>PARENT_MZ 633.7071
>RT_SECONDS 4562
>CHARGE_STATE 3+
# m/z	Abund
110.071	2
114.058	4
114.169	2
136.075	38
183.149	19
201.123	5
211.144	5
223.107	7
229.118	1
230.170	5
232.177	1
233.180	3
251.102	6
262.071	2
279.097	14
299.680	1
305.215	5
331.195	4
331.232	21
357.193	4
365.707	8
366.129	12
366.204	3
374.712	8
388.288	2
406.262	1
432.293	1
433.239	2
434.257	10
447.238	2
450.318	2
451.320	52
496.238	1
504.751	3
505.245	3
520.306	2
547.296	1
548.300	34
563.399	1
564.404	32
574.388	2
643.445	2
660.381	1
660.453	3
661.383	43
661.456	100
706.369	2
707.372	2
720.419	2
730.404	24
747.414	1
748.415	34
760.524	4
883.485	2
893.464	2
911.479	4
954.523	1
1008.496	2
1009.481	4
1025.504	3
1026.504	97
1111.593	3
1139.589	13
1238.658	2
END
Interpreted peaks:
451.320  y1
564.404  y2
661.456  y3
331.232  y3^2+
760.524  y4
434.257  b1
548.300  b2
661.383  b3
748.415  b4
911.479  b5
1026.504  b6
1139.589  b7
1238.658  b8
643.445  y3-18
730.404  b4-18
893.464  b5-18
1008.496  b6-18
1009.481  b6-17
406.262  a1
520.306  a2
720.419  a4
883.485  a5
1111.593  a7
183.149  internal PL-28
201.123  internal LS
211.144  internal PL
223.107  internal SY-28
229.118  internal DL
251.102  internal SY
279.097  internal YD
366.129  internal SYD
136.075  immonium Y
305.215  tag ion
First choice: [TMTpro]-ENLSYDLVPLK[TMTpro] (very strong, 99%)
PTMs: a TMTpro tag on the N-terminus and a TMTpro tag on K11 | Elemental formula: C75[13C]14H145N15[15N]4O25 | Calculated mass: 1898.1010 Da | Error: -0.8 ppm | Explained intensity: 88% | Backbone bonds with an ion: 10 of 10 | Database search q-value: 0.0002 | Source protein: Heat shock protein 105 kDa (HSPH1, Q92598) | Protein positions: 85-95 | Taxon: Homo sapiens | Order not shown by the fragments: none

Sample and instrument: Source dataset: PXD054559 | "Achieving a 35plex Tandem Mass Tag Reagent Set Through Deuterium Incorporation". The sample material stems from Homo sapiens. For digestion, trypsin was used. The fragments were produced by HCD.